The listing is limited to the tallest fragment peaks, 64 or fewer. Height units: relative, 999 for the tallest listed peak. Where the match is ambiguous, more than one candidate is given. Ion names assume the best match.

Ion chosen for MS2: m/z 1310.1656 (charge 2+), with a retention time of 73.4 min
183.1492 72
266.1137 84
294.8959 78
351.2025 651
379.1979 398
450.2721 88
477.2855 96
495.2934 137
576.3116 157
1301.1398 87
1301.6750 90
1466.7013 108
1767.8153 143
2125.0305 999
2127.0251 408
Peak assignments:
576.31,y5
1466.70,y14
1767.82,y17 +AET
2125.03,y20 +PFI
495.29,b5
266.11,b3-NH3
379.20,b4-NH3
477.29,b5-H2O
2127.03,b21-H2O
1301.14,precursor-H2O++
1301.68,precursor-NH3++
Top hit: QGPIVPFIAETGGLNGMFVDTTAQR [uncertain]
Precursor neutral mass: 2618.317 Da

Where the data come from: Species: Caulobacter vibrioides. Sample details: strain: NA1000 derivative; material: cells; extract: anti-FLAG co-immunoprecipitation after formaldehyde crosslinking. Protease: trypsin. These are HCD spectra acquired on Q Exactive Plus.